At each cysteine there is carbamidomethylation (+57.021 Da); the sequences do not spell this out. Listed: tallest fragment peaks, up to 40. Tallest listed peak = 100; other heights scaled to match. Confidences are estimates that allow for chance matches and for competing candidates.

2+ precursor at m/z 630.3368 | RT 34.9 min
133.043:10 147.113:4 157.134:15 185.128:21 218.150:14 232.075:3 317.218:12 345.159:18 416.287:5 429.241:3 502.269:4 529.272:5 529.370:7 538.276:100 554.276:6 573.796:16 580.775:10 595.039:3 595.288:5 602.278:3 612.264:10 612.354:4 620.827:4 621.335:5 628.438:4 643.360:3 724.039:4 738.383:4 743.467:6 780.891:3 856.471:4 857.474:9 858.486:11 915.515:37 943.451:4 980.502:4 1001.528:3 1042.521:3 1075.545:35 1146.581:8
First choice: LACGDDVLVVAK, near certain
PTMs: only the fixed ones; Elemental formula: C54H94N14O18S; Matched intensity: 80%; Bonds covered: 11 of 11
Assigned peaks:
133.043 10 imm C(cam)
147.113 4 y1
157.134 15 a2
185.128 21 b2
218.150 14 y2
232.075 3 int(AC)
317.218 12 y3
345.159 18 b3
416.287 5 y4
429.241 3 none
502.269 4 none
529.272 5 y10-H2O^2
529.370 7 y5
538.276 100 y10^2
554.276 6 none
573.796 16 y11^2
580.775 10 none
595.039 3 none
595.288 5 none
602.278 3 none
612.264 10 none
612.354 4 none
620.827 4 none
621.335 5 prec-H2O^2
628.438 4 y6
643.360 3 none
724.039 4 none
738.383 4 none
743.467 6 y7
780.891 3 none
856.471 4 none
857.474 9 none
858.486 11 y8
915.515 37 y9
943.451 4 b9
980.502 4 none
1001.528 3 none
1042.521 3 b10
1075.545 35 y10
1146.581 8 y11

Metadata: The sample: run type: standard. Fragmentation was done with HCD. The peptides are synthetic standards.